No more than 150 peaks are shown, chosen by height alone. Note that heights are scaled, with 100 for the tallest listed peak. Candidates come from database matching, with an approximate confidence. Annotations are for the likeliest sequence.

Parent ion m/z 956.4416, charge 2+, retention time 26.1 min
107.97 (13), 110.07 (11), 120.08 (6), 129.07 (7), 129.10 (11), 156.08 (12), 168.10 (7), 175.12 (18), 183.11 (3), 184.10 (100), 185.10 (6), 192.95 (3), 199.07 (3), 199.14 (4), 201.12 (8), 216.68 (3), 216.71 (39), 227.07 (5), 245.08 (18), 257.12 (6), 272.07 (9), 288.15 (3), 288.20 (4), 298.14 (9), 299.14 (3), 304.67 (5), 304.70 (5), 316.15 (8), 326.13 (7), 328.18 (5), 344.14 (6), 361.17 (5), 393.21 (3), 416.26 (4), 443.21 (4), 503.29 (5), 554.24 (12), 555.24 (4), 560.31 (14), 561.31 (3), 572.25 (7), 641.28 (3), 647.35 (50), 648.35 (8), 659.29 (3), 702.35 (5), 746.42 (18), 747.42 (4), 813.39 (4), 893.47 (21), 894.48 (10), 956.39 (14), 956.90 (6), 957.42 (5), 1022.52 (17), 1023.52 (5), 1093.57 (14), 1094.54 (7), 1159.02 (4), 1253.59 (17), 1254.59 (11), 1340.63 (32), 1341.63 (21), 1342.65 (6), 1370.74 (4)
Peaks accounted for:
y1: 175.12
y2: 288.20
y3: 416.26
y4: 503.29
y5: 560.31
y6: 647.35
y7: 746.42
y8: 893.47
y9: 1022.52
y10: 1093.57
y11: 1253.59
y12: 1340.63
b2: 245.08
b3: 344.14
b4: 572.25
b5: 659.29
b2-18: 227.07
b3-18: 326.13
b4-18: 554.24
b5-18: 641.28
a3: 316.15
int. VK[Succinyl]: 328.18
int. DVK[Succinyl]: 443.21
immonium F: 120.08
b4-18+i: 555.24
y5+i: 561.31
y6+i: 648.35
y7+i: 747.42
y8+i: 894.48
y9+i: 1023.52
y11+i: 1254.59
y12+i: 1341.63
Rank 1: EDVK[Succinyl]SC[Carbamidomethyl]AEFVSGSQLR
Certainty: high, 99%
Also possible: n/a
Molecular formula: C79H126N22O31S | Calculated monoisotopic mass: 1910.8680 Da | Explained intensity: 52% | Cleavages seen: 14 of 15 | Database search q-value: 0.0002 | Protein: ATP synthase peripheral stalk subunit d, mitochondrial (Atp5pd, Q9DCX2) | Species: Mus musculus | Precursor neutral mass: 1910.869 Da | Stretches of unproven order: E1-D2

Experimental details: The sample analysed here came from Mus musculus. Conditions of this sample: strain: C57BL/6; material: brain tissue; treatment: sham (saline injection); time: 3 days after surgery; extract: succinyllysine-enriched peptides. Protease used: trypsin. The peptide ions were fragmented by HCD; the mass spectrometer was Q Exactive HF.